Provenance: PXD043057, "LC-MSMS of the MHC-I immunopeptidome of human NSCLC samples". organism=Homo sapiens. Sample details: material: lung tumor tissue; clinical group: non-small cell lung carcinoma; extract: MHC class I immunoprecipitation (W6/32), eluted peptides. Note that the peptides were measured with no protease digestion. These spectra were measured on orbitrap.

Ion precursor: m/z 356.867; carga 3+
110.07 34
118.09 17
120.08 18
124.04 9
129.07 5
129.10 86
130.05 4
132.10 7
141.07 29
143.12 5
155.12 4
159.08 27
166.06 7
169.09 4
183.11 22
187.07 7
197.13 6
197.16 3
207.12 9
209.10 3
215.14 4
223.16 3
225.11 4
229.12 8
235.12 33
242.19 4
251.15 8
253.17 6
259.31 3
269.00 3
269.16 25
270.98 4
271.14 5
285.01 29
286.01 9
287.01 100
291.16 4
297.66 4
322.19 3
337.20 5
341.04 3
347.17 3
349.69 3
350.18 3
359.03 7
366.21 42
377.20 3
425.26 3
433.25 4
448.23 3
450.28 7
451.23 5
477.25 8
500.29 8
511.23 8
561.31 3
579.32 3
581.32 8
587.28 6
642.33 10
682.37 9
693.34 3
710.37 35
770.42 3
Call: KAHLMEIQV
Probability correct: 0.99
Modified residues: none
Molecular formula: C47H81N13O13S
Theoretical neutral mass: 1067.5798 Da
Explained intensity: 21%
Bond coverage: 5 of 8
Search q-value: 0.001
Order not fixed by the main ion series: K1-H3, I7-Q8
Fragment annotation: 118.09 is y1, 337.20 is b3, 450.28 is b4, 581.32 is b5, 291.16 is b5++, 710.37 is b6, 229.12 is y2-NH3, 183.11 is b2-NH3, 433.25 is b4-NH3, 693.34 is b6-NH3, 347.17 is b6-NH3++, 682.37 is a6, 110.07 is immonium H